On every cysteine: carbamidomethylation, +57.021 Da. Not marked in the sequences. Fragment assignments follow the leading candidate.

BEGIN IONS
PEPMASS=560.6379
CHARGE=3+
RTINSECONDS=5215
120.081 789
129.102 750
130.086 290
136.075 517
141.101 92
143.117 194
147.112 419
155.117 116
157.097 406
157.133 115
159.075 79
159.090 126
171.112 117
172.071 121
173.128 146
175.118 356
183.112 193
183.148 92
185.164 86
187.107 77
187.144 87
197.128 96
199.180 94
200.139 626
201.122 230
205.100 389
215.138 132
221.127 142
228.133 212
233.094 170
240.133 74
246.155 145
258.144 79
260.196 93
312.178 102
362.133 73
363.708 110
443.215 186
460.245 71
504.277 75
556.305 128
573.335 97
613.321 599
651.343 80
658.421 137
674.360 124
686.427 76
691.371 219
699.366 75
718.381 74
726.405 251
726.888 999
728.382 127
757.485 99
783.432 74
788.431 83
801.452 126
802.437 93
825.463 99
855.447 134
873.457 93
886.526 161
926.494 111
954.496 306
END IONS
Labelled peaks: {"y1+ +R": 175.118, "y2+ +H": 312.178, "y3+ +M": 443.215, "y4+ +L": 556.305, "y5+ +G": 613.321, "y6+ +L": 726.405, "y6++": 363.708, "y7+ +E": 855.447, "y8+ +A": 926.494, "y12++": 691.371, "y13++ +A": 726.888, "y14++ +L": 783.432, "b2+ +NL": 228.133, "b8+": 825.463, "b9+ +E": 954.496, "y13-NH3++": 718.381, "a2+": 200.139}
Possible sequences:
#1 NLAGRELAELGLMHR (near certain, 99%)
PTMs: none | Precursor neutral mass: 1678.892 Da | Residues whose order the peaks leave open: G4-L7

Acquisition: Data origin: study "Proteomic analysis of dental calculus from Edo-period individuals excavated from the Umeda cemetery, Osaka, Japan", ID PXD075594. Sample details: organism: Homo sapiens; material: dental calculus (archaeological). Proteins were cut into peptides with trypsin. Recorded with HCD fragmentation (instrument: Q Exactive Plus).